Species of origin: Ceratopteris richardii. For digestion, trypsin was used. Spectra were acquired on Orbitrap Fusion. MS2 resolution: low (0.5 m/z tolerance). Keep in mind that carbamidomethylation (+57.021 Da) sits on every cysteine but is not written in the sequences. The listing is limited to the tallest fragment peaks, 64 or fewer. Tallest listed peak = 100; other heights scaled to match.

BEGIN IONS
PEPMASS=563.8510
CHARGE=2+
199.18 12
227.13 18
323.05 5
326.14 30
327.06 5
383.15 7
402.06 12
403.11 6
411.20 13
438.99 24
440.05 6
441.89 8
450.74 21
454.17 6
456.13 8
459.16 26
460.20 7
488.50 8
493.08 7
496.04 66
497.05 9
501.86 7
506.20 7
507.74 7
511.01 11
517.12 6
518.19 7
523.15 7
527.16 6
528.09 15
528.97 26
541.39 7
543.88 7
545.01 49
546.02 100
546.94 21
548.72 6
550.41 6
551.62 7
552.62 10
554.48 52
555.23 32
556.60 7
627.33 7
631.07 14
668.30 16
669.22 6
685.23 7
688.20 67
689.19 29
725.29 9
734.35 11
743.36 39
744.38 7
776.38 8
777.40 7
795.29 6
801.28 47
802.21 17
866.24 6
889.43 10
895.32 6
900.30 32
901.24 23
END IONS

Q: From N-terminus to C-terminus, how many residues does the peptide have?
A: Residue count: 12.

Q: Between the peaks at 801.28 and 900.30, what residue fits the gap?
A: Observed difference: 99.02. Matching residue: valine (V). Residue mass: 99.07.

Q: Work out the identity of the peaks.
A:
m/z 688.20: y8
m/z 496.04: b5
m/z 554.48: prec-H2O^2+
m/z 801.28: y9
m/z 900.30: y10
m/z 326.14: b3
m/z 689.19: y8 M+1
m/z 459.16: y5
m/z 438.99: b4
m/z 901.24: y10 M+1
m/z 450.74: y10^2+
m/z 227.13: b2
m/z 802.21: y9 M+1
m/z 668.30: b7
m/z 631.07: y7
m/z 411.20: a4
m/z 402.06: y4
m/z 199.18: a2
m/z 497.05: b5 M+1
m/z 725.29: b8
m/z 460.20: y5 M+1
m/z 895.32: b10
m/z 669.22: b7 M+1
m/z 440.05: b4 M+1

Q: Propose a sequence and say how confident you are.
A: ILVIGATGGLGR, probability 0.99

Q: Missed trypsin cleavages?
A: Missed sites: 0.

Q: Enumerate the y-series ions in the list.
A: y4, y5, y7, y8, y9 and y10.